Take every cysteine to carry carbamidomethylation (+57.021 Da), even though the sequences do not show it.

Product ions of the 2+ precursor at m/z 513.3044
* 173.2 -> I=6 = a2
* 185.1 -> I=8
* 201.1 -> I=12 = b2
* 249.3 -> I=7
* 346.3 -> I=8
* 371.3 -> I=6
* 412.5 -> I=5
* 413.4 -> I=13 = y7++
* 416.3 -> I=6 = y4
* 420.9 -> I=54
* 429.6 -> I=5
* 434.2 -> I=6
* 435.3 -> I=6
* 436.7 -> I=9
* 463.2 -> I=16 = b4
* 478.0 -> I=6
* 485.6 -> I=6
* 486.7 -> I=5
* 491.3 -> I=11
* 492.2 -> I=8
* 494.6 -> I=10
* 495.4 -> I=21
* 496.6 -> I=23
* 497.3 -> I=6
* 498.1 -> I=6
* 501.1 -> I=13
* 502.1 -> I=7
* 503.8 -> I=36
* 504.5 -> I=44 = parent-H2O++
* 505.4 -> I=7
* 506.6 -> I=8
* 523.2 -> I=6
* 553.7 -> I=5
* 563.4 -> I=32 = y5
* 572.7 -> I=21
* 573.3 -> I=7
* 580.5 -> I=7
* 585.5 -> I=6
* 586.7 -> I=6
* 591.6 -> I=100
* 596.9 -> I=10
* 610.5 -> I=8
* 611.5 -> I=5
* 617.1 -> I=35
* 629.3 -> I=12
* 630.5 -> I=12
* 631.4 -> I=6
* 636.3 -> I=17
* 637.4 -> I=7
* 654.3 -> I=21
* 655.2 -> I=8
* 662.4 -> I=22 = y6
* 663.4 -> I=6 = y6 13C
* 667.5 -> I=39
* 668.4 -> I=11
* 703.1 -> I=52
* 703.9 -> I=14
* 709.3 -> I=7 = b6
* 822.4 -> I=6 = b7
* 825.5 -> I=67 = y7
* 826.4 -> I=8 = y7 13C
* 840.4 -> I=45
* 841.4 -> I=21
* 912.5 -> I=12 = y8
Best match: LSYVFVIGK
Match confidence: near certain
Elemental formula: C51H80N10O12 | Calculated mass: 1024.5957 Da | Error: -1.4 ppm | Matched intensity: 25% | Cleavages seen: 7 of 8 | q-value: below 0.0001 | Neutral mass: 1024.594 Da

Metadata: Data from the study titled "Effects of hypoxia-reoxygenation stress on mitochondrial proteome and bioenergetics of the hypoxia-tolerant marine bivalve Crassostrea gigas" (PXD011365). Source species: Magallana gigas. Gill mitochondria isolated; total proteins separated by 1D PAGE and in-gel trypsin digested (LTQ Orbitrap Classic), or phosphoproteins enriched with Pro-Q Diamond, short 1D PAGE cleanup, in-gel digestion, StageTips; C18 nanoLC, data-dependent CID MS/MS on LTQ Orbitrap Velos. Sample details: material: gill mitochondria; extract: phosphoprotein-enriched mitochondrial proteins. For digestion, trypsin was used. The fragment scans are low resolution (about ±0.5 m/z).